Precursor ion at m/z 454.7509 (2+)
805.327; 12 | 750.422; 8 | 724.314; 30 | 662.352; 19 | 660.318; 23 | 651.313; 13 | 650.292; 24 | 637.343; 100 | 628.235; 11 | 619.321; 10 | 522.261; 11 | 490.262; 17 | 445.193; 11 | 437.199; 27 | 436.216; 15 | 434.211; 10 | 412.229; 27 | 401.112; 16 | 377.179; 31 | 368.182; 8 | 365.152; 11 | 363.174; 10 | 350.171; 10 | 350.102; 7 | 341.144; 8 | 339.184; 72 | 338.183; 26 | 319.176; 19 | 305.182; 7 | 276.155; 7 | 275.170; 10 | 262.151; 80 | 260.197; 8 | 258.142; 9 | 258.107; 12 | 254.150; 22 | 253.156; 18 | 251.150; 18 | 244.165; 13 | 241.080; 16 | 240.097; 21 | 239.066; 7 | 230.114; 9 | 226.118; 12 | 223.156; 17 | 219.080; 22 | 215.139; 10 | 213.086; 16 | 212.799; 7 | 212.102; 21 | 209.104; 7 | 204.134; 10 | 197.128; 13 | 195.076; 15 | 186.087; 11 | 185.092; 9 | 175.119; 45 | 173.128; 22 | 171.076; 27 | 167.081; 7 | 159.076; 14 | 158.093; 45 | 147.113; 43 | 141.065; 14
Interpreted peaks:
141.065  b2-18
147.113  y1
159.076  b2
204.134  y2
244.165  a3
254.150  b3-18
258.142  y3-17
275.170  y3
319.176  y6^2+
363.174  int. PQH
412.229  y4
434.211  int. PQHA
637.343  y6
750.422  y7
Peptide: ASLPQHAGK - 99%
Mods: none; Chemical formula: C39H65N13O12; Calculated mass: 907.4876 Da; Precursor error: -0.3 ppm; Matched intensity: 25%; Protein match: Nucleolar and coiled-body phosphoprotein 1 (Nolc1, P41777); Protein positions: 112-120

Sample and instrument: The sample derives from Rattus norvegicus. The peptides result from digestion with trypsin. Precursors were fragmented using HCD; instrument: Q Exactive.